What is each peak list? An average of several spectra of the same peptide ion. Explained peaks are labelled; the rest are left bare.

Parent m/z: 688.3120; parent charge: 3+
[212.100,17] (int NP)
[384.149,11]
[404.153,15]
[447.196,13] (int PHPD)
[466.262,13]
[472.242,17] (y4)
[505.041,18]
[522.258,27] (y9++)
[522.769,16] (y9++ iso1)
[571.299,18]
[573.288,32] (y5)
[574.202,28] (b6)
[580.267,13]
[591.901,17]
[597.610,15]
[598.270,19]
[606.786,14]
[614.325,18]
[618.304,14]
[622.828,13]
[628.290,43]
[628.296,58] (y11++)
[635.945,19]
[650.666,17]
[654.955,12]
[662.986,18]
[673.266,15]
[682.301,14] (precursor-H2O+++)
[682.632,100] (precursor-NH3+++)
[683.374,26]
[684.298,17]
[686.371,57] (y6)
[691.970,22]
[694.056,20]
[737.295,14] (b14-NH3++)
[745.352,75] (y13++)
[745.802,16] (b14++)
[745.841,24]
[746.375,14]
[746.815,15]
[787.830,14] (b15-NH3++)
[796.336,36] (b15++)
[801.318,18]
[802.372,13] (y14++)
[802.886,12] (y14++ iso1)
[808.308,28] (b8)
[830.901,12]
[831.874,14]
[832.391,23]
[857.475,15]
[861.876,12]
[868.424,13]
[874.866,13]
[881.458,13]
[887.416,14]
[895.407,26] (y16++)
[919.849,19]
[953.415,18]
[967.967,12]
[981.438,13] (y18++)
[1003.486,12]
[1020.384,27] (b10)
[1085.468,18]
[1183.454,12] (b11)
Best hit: TGDEGNPHPDYGHLTPAER [almost certain, 99%]
Modified residues: none
Matched intensity: 49%
Order not fixed by the main ion series: G2-D3, E4-G5, P7-H8, P9-D10, G12-H13, P16-R19

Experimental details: Organism of origin: Zea mays. Ions fragmented via CID.